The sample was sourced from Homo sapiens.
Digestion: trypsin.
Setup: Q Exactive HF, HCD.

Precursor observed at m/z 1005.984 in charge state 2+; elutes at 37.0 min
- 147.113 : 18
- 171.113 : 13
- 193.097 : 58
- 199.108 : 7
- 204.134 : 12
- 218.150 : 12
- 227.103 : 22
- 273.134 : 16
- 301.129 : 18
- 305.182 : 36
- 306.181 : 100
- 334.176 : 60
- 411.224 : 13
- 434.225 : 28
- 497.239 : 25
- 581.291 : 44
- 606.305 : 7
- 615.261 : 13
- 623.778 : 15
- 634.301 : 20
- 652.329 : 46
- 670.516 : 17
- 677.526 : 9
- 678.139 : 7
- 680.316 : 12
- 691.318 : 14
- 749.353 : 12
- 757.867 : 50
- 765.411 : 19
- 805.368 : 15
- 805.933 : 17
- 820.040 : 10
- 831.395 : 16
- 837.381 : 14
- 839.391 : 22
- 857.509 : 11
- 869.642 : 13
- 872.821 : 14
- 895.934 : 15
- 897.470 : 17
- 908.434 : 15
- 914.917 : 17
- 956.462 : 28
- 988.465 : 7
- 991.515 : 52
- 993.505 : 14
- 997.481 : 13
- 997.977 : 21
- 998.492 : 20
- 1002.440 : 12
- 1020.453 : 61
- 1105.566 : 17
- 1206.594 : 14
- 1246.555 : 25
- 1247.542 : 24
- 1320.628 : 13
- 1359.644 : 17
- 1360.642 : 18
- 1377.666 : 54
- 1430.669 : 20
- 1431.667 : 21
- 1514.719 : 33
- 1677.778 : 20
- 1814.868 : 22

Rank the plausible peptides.
[Carbamidomethyl]-YLYHGNTNPELAFESAK - 0.85

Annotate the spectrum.
147.11 y1, 193.10 a1, 199.11 internal PE-CO, 218.15 y2, 227.10 internal PE, 273.13 internal YH-CO, 301.13 internal YH, 305.18 y3, 306.18 a2, 334.18 b2, 411.22 internal PELA, 434.23 y4, 497.24 b3, 581.29 y5, 606.31 a4, 615.26 b10-NH3++, 623.78 b10++, 634.30 b4, 652.33 y6, 680.32 b11++, 691.32 b5, 749.35 y14-NH3++, 757.87 y14++, 765.41 y7, 805.37 b6, 839.39 y15++, 895.93 y16++, 991.52 y9, 997.48 precursor-NH3++, 997.98 precursor-NH3++ isotope, 1002.44 b8-H2O, 1020.45 b8, 1105.57 y10, 1206.59 y11, 1246.56 b10, 1320.63 y12, 1359.64 b11, 1360.64 y13-NH3, 1377.67 y13, 1430.67 b12, 1431.67 b12 isotope, 1514.72 y14, 1677.78 y15

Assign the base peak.
m/z 306.181 is assigned as a2, that is, the first 2 residues (YL), charge 1+, minus CO.

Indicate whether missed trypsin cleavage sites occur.
None were missed.

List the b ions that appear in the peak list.
b2, b3, b4, b5, b6, b8, b10, b11 and b12.